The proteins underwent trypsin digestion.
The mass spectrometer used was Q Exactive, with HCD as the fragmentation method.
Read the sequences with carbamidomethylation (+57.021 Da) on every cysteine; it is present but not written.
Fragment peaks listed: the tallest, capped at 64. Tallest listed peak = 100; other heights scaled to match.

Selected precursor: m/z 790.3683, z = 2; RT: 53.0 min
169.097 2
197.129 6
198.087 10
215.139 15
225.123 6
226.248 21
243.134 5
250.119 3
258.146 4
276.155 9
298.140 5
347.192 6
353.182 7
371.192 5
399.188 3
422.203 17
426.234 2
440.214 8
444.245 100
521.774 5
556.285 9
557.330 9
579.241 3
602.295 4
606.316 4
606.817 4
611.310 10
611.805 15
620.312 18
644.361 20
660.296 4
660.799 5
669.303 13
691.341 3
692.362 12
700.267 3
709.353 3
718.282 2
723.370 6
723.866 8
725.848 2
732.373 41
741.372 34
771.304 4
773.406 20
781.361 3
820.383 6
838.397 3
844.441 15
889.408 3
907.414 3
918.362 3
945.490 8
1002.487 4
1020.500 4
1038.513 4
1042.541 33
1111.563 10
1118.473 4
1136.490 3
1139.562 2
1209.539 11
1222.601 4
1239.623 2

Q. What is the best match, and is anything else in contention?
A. ELQS[Phospho]PTAESLPAEK 99%

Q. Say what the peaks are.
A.
* 276.155 = y2 +EK
* 347.192 = y3 +A
* 444.245 = y4 +P
* 557.330 = y5 +L
* 644.361 = y6 +S
* 773.406 = y7 +E
* 844.441 = y8 +A
* 945.490 = y9 +T
* 1042.541 = y10 +P
* 521.774 = y10^2
* 1209.539 = y11 +S[Phospho]
* 669.303 = y12^2 +Q
* 725.848 = y13^2 +L
* 243.134 = b2 +EL
* 371.192 = b3 +Q
* 1136.490 = b10
* 258.146 = y2-H2O
* 426.234 = y4-H2O
* 1111.563 = y11-H3PO4
* 556.285 = y11-H3PO4^2
* 1239.623 = y12-H3PO4
* 620.312 = y12-H3PO4^2
* 660.296 = y12-H2O^2
* 225.123 = b2-H2O
* 353.182 = b3-H2O
* 440.214 = b4-H3PO4
* 718.282 = b6-H2O
* 709.353 = b7-H3PO4
* 838.397 = b8-H3PO4
* 918.362 = b8-H2O
* 1038.513 = b10-H3PO4
* 1118.473 = b10-H2O
* 215.139 = a2
* 741.372 = precursor-H3PO4^2
* 781.361 = precursor-H2O^2
* 169.097 = internal PA
* 298.140 = internal PAE
* 399.188 = internal PTAE
* 660.799 = y12-H2O^2 M+1